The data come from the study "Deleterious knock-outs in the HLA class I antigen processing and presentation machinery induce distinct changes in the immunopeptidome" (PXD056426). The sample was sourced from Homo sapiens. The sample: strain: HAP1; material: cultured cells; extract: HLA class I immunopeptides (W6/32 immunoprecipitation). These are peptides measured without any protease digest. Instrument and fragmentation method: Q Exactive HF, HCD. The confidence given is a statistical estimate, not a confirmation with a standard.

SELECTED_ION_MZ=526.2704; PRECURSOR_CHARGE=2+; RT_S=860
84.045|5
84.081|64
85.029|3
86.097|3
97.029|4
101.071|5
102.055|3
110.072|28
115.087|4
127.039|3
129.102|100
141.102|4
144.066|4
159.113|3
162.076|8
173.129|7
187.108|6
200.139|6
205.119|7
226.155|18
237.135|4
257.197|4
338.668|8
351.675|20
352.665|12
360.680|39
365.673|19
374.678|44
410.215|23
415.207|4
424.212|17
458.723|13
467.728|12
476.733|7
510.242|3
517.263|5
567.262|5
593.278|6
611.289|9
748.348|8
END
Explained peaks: 84.045 (immonium E-H2O); 102.055 (immonium E); 110.072 (immonium H); 187.108 (y2-H2O); 205.119 (y2); 365.673 (b6-H2O++); 374.678 (b6++); 415.207 (b7-H2O++); 424.212 (b7++); 458.723 (b8-H2O++); 467.728 (b8++); 510.242 (b4); 517.263 (prec-H2O++); 593.278 (b5-H2O); 611.289 (b5); 748.348 (b6)
Sequences that fit:
1. RESHTHVSV: 0.99
Modifications: none; Calculated monoisotopic mass: 1050.5207 Da; Error: +5.3 ppm; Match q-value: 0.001; Protein: Regulator of nonsense transcripts 2 (UPF2, Q9HAU5); Position in protein: 299-307; Protein's organism: Homo sapiens; Neutral mass: 1050.526 Da; Residues the ladder does not order: R1-H4